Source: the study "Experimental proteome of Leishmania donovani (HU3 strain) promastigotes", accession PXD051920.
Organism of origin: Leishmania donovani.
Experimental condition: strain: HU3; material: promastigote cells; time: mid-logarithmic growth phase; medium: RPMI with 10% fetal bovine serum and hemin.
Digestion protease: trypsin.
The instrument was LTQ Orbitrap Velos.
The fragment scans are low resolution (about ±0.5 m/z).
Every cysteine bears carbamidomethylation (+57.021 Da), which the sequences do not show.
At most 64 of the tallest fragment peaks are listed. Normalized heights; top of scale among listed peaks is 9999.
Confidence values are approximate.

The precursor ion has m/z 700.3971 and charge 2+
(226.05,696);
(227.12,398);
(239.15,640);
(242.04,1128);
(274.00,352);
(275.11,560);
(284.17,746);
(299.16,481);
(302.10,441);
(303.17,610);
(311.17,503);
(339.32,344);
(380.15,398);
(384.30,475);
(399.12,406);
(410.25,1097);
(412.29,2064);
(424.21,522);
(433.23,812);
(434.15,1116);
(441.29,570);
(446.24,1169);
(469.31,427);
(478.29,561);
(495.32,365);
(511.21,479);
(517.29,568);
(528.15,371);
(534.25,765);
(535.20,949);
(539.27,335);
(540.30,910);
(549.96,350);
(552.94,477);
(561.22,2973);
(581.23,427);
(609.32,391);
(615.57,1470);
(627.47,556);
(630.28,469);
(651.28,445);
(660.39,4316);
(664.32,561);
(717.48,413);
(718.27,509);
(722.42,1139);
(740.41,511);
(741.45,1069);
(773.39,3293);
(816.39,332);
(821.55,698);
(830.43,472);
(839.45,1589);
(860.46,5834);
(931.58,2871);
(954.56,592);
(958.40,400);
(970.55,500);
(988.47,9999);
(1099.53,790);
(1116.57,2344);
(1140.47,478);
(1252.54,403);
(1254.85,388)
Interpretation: VALQGASLVDDALK
Estimated probability: 0.99
Calculated mass: 1398.7718 Da
Mass error: +5.6 ppm
Intensity explained: 70%
Cleavages seen: 10 of 13
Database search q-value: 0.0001
Residues the ladder does not order: V1-A2, D11-A12, L13-K14
Assignments: y2-H2O 242.04, b3 284.17, a4 384.30, b4 412.29, a5 441.29, y4 446.24, b5 469.31, b6 540.30, y5 561.22, b7-H2O 609.32, y12++ 615.57, b7 627.47, y6 660.39, b8-H2O 722.42, b8 740.41, y7 773.39, b9-H2O 821.55, b9 839.45, y8 860.46, y9 931.58, b10 954.56, y10-H2O 970.55, y10 988.47, y11-NH3 1099.53, y11 1116.57, b12 1140.47